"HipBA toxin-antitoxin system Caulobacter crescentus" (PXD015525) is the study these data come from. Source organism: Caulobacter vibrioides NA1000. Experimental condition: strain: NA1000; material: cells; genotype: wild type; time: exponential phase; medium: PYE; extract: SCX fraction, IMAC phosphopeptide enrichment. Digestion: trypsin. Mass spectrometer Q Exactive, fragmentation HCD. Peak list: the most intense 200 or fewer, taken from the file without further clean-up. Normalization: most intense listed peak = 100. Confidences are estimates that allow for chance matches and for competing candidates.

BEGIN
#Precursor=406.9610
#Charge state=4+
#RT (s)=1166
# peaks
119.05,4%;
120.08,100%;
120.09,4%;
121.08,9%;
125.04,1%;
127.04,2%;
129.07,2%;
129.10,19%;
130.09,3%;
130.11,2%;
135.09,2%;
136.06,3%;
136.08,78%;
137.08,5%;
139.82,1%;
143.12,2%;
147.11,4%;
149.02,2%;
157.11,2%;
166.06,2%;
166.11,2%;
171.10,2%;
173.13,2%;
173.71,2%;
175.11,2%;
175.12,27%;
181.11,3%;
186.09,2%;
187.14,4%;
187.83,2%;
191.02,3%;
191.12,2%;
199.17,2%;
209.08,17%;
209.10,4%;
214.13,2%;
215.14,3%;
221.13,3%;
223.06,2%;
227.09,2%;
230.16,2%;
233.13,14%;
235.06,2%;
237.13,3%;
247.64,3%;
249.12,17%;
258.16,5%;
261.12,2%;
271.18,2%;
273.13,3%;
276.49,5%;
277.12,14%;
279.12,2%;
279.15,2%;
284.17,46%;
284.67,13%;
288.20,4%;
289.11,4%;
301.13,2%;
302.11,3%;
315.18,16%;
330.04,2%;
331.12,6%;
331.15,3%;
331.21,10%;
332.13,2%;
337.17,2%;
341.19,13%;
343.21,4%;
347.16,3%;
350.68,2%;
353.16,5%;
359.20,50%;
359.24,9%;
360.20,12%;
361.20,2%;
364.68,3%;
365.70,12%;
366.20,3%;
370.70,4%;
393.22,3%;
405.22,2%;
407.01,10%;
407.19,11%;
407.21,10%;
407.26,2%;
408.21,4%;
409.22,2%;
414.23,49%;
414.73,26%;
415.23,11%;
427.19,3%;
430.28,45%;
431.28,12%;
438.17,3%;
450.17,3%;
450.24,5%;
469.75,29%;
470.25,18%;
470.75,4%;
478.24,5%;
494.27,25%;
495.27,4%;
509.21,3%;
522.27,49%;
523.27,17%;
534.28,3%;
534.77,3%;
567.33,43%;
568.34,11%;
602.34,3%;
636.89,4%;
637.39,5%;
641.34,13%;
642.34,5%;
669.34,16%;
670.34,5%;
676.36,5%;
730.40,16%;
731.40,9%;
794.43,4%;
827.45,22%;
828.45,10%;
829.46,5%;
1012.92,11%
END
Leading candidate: RTTYFEPYHAALR
Estimated confidence: 99%
Monoisotopic mass: 1623.8158 Da; Mass error: -0.5 ppm; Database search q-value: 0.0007; From protein: N-formylglutamate deformylase (CCNA_01009, A0A0H3C694); Residues the ladder does not order: R1-T2
Peak labels: y1 175.12; y2 288.20; y3 359.24; y4 430.28; y5 567.33; y5^2+ 284.17; y6 730.40; y7 827.45; y7^2+ 414.23; y7^3+ 276.49; b2 258.16; b3 359.20; b4 522.27; b5 669.34; y1-H2O 157.11; y2-NH3 271.18; y8-H2O^2+ 469.75; b3-H2O 341.19; b3-H2O^2+ 171.10; a2 230.16; a3 331.21; a4 494.27; a5 641.34; HA-CO internal 181.11; HA internal 209.10; PY-CO internal 233.13; FE-CO internal 249.12; PY internal 261.12; YH-CO internal 273.13; FE internal 277.12; YH internal 301.13; HAAL internal 393.22; imm. F 120.08; imm. Y 136.08; imm. F isotope 121.08; imm. Y isotope 137.08; y5^2+ isotope 284.67; b3 isotope 360.20; y7^2+ isotope 414.73; y7^2+ 2nd isotope 415.23; y4 isotope 431.28; y8-H2O^2+ isotope 470.25; y8-H2O^2+ 2nd isotope 470.75; a4 isotope 495.27; b4 isotope 523.27; y5 isotope 568.34; a5 isotope 642.34; b5 isotope 670.34; y6 isotope 731.40; y7 isotope 828.45; y7 2nd isotope 829.46